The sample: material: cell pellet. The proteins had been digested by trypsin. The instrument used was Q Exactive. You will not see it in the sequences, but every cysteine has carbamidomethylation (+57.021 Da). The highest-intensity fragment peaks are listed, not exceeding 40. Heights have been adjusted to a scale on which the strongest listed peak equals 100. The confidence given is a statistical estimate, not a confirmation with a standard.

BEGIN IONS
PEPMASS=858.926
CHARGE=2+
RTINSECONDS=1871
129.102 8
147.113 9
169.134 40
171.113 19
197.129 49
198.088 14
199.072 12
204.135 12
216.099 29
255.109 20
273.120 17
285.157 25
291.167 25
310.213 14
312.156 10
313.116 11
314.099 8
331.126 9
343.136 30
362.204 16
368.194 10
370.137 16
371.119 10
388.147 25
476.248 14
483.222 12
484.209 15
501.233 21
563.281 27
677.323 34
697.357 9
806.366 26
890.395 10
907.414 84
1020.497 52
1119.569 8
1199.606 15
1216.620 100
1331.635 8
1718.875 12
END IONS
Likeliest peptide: IGNTDPVITENSNASGK (confidence 99%)
Matched intensity: 88%; Protein: Outer membrane protein beta-barrel domain-containing protein (HMPREF9195_01351, A0AA87NQJ1); Protein positions: 199-215; Neutral mass: 1715.837 Da; Order not fixed by the main ion series: I1-G2, T4-D5
Identified fragments:
129.102	y1-H2O
147.113	y1
169.134	int PV-CO
171.113	b2
197.129	int PV
198.088	int NT-H2O
204.135	y2
216.099	int NT
255.109	int GNT-H2O
273.120	int GNT
285.157	b3
291.167	y3
310.213	int PVI
312.156	int DPV
313.116	int NTD-H2O
331.126	int NTD
362.204	y4
368.194	b4-H2O
388.147	int GNTD
476.248	y5
483.222	b5-H2O
484.209	b5-NH3
501.233	b5
563.281	y6
677.323	y7
697.357	b7
806.366	y8
890.395	y9-NH3
907.414	y9
1020.497	y10
1119.569	y11
1216.620	y12